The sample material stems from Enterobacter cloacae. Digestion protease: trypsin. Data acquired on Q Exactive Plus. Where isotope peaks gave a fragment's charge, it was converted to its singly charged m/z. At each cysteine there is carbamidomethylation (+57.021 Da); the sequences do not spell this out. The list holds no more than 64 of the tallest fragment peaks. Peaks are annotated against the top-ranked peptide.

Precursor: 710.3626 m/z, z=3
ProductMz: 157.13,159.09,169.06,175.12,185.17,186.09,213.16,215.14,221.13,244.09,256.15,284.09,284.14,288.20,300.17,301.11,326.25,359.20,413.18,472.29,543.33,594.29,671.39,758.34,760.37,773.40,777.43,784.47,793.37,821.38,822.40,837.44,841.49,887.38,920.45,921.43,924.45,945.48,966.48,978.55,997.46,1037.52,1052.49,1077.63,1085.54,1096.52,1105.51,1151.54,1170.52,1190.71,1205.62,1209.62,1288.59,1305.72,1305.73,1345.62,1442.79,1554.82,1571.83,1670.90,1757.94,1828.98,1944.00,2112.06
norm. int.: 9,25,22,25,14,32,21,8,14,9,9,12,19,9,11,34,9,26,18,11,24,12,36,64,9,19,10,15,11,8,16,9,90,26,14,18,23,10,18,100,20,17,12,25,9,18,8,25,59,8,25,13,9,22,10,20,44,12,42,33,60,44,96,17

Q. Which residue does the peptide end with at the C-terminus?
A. Arginine, i.e. R.

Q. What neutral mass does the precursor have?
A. 2128.066 Da = 3 × (m/z − 1.00728).

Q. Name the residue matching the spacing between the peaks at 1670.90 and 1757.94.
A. The two peaks differ by 87.04; this matches serine (S), residue mass 87.03.

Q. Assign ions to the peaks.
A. y1+ 175.12; y3+ 359.20; y4+ 472.29; y5+ 543.33; y6+ 671.39; y7+ 784.47; y8+ 841.49; y9+ 978.55; y10+ 1077.63; y11+ 1190.71; y12+ 1305.72; y13+ 1442.79; y14+ 1571.83; y15+ 1670.90; y16+ 1757.94; y17+ 1828.98; y18+ 1944.00; b2+ 186.09; b3+ 301.11; b11+ 1151.54; b12+ 1288.59; b13+ 1345.62; y14-NH3+ 1554.82; b2-NH3+ 169.06; b3-NH3+ 284.09; int IV-CO 185.17; int IV 213.16; int QD 244.09

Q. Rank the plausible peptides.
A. GQDASVEHDIVHGLQALPSR
Probability correct: 0.99